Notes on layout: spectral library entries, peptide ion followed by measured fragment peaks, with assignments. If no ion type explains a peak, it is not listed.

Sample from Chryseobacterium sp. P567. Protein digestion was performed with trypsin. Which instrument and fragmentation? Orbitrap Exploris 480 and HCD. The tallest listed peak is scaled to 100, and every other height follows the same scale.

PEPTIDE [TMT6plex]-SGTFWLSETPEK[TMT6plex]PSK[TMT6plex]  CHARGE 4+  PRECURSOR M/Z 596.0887
- m/z=1143.708 | ab=3 | annotation=y6+
- m/z=1008.537 | ab=5 | annotation=b7+
- m/z=921.502 | ab=9 | annotation=b6+
- m/z=808.419 | ab=55 | annotation=b5+
- m/z=787.461 | ab=10 | annotation=y10++
- m/z=780.423 | ab=16 | annotation=a5+
- m/z=778.455 | ab=4 | annotation=y10-H2O++
- m/z=730.922 | ab=51 | annotation=y9++
- m/z=721.917 | ab=13 | annotation=y9-H2O++
- m/z=687.407 | ab=11 | annotation=y8++
- m/z=678.901 | ab=4 | annotation=y8-H2O++ isotope
- m/z=678.401 | ab=4 | annotation=y8-H2O++
- m/z=622.884 | ab=28 | annotation=y7++
- m/z=622.340 | ab=79 | annotation=b4+
- m/z=604.334 | ab=4 | annotation=b4-H2O+
- m/z=594.345 | ab=18 | annotation=a4+
- m/z=584.361 | ab=7 | annotation=int PEK[TMT6plex]
- m/z=572.361 | ab=100 | annotation=y6++
- m/z=560.360 | ab=42 | annotation=y3+
- m/z=523.834 | ab=8 | annotation=y5++
- m/z=475.272 | ab=24 | annotation=b3+
- m/z=463.310 | ab=6 | annotation=y2+
- m/z=459.313 | ab=21 | annotation=y4++
- m/z=457.260 | ab=4 | annotation=b3-H2O+
- m/z=447.277 | ab=3 | annotation=a3+
- m/z=381.910 | ab=5 | annotation=y6+++
- m/z=376.276 | ab=25 | annotation=y1+
- m/z=374.224 | ab=3 | annotation=b2+
- m/z=318.129 | ab=4 | annotation=int SET
- m/z=280.684 | ab=4 | annotation=y3++
- m/z=230.170 | ab=36 | annotation=whole tag
- m/z=227.103 | ab=5 | annotation=int PE
- m/z=217.082 | ab=10 | annotation=int SE
- m/z=201.123 | ab=4 | annotation=int LS
- m/z=199.107 | ab=3 | annotation=int TP
- m/z=199.071 | ab=3 | annotation=int SE-H2O
- m/z=189.087 | ab=4 | annotation=int SE-CO
- m/z=185.092 | ab=3 | annotation=int PS
- m/z=183.113 | ab=3 | annotation=int LS-H2O
- m/z=173.128 | ab=4 | annotation=int LS-CO
- m/z=159.092 | ab=72 | annotation=imm. W
- m/z=120.081 | ab=25 | annotation=imm. F
Certainty: 99%

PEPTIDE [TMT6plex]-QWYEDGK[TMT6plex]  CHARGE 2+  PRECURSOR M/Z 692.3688
- m/z=1026.506 | ab=56 | annotation=y6+
- m/z=1008.466 | ab=8 | annotation=b6+
- m/z=951.439 | ab=56 | annotation=b5+
- m/z=934.406 | ab=2 | annotation=b5-NH3+
- m/z=840.428 | ab=38 | annotation=y5+
- m/z=836.412 | ab=20 | annotation=b4+
- m/z=822.417 | ab=1 | annotation=y5-H2O+
- m/z=808.419 | ab=4 | annotation=a4+
- m/z=707.370 | ab=17 | annotation=b3+
- m/z=683.856 | ab=17 | annotation=precursor-NH3++
- m/z=683.363 | ab=6 | annotation=precursor-H2O++
- m/z=679.374 | ab=7 | annotation=a3+
- m/z=677.366 | ab=24 | annotation=y4+
- m/z=659.354 | ab=4 | annotation=y4-H2O+
- m/z=594.221 | ab=1 | annotation=int WYED
- m/z=548.324 | ab=27 | annotation=y3+
- m/z=544.307 | ab=32 | annotation=b2+
- m/z=530.312 | ab=1 | annotation=y3-H2O+
- m/z=516.312 | ab=13 | annotation=a2+
- m/z=433.297 | ab=100 | annotation=y2+
- m/z=376.275 | ab=12 | annotation=y1+
- m/z=358.229 | ab=79 | annotation=b1+
- m/z=350.150 | ab=1 | annotation=int WY
- m/z=330.234 | ab=32 | annotation=a1+
- m/z=322.154 | ab=2 | annotation=int WY-CO
- m/z=230.170 | ab=96 | annotation=whole tag
- m/z=159.092 | ab=3 | annotation=imm. W
- m/z=136.076 | ab=2 | annotation=imm. Y
Certainty: 99%